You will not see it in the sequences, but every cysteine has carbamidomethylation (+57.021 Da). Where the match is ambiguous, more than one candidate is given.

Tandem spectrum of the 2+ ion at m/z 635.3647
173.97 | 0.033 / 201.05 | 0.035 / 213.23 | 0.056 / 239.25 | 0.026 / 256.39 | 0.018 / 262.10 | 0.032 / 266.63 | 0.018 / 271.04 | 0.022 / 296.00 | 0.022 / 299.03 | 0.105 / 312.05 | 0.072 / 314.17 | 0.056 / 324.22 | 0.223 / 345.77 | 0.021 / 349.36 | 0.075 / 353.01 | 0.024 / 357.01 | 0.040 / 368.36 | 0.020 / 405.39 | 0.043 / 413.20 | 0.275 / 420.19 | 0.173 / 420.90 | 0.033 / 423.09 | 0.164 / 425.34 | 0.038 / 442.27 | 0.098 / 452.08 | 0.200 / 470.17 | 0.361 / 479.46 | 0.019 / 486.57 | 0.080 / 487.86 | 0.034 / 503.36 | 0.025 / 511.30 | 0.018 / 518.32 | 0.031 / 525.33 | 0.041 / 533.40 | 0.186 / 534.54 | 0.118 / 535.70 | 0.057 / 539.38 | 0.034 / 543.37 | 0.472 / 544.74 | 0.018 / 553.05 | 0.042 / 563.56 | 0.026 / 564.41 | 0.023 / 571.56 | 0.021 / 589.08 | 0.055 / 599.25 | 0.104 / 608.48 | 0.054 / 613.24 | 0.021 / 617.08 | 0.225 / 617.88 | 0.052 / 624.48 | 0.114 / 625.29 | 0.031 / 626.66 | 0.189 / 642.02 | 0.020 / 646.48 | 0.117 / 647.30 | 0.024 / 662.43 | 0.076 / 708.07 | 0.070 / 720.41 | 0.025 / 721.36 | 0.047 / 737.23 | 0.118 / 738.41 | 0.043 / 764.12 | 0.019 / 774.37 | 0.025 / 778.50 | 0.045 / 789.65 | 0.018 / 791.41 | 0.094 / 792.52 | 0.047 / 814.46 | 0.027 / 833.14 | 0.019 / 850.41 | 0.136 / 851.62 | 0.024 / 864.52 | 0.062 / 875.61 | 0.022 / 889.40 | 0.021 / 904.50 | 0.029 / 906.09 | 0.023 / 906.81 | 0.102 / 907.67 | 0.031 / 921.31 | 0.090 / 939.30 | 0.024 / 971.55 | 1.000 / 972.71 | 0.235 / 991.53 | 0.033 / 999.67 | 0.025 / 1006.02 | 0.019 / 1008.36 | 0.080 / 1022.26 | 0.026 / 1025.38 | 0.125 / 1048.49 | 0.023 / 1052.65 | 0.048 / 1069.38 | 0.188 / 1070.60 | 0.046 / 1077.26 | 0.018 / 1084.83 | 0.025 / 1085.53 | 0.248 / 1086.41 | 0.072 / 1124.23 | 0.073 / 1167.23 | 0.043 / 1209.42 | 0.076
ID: ALNPDLIIASSR [0.99]
Mods: none
Calculated monoisotopic mass: 1268.7089 Da
Mass error: +4.7 ppm
Intensity explained: 43%
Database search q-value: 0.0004
Precursor neutral mass: 1268.715 Da
Cleavage: one end was not made by the enzyme
Residues whose order the peaks leave open: A1-L2, P4-D5, S11-R12
Peak assignments: {"y2+": 262.10, "y4+": 420.19, "y5+": 533.40, "y6+": 646.48, "y9+": 971.55, "y10+": 1085.53, "y10++": 543.37, "b3+": 299.03, "b5+": 511.30, "b6+": 624.48, "b7+": 737.23, "b8+": 850.41, "b9+": 921.31, "b7-NH3+": 720.41, "b9-NH3+": 904.50, "b10-NH3+": 991.53, "prec-H2O++": 626.66, "b6+ M+1": 625.29, "y6+ M+1": 647.30, "b7+ M+1": 738.41, "y9+ M+1": 972.71, "y10+ M+1": 1086.41}

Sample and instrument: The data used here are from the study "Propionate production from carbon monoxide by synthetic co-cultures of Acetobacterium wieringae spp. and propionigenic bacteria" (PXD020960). The study's record names Acetobacterium wieringae and Anaerotignum neopropionicum DSM 3847. Experimental condition: strain: Acetobacterium wieringae strain JM + Anaerotignum neopropionicum DSM 3847; material: cell pellet; treatment: carbon monoxide with 20 mM acetate; medium: basal medium with 1 mM formate, 0.1 g/L yeast extract, 20 mM acetate, CO/N2/CO2 (50:30:20) headspace; time: day 15; extract: SDS lysate, in-gel trypsin digest; fraction: gel slice 3. Protein cleavage by trypsin. These are CID spectra acquired on LTQ Orbitrap. MS2 resolution: low (0.5 m/z tolerance).